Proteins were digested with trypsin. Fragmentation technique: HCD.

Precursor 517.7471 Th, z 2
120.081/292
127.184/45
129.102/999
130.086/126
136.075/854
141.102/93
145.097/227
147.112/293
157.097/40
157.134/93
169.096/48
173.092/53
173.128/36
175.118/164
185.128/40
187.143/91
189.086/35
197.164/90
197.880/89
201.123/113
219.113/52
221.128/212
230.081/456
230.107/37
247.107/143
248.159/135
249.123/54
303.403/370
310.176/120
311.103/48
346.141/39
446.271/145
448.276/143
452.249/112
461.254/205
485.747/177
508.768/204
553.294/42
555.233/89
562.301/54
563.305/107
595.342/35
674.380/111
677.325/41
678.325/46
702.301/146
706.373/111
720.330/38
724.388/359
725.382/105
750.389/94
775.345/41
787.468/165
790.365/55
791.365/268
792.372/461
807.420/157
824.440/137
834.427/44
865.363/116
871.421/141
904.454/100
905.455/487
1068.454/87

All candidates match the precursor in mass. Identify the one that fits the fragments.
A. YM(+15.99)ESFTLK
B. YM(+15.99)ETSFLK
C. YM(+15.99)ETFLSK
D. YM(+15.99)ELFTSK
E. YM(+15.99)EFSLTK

The answer is E.

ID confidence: 99%
Peak annotations: 147.112 (y1 +K), 248.159 (y2 +T), 448.276 (y4 +SL), 595.342 (y5 +F), 724.388 (y6 +E), 871.421 (y7 +M(+15.99)), 311.103 (b2 +YM(+15.99)), 129.102 (y1-H2O), 130.086 (y1-NH3), 706.373 (y6-H2O), 807.420 (y7-CH4SO), 247.107 (b2-CH4SO), 485.747 (precursor-CH4SO^2+), 120.081 (F immonium), 136.075 (Y immonium)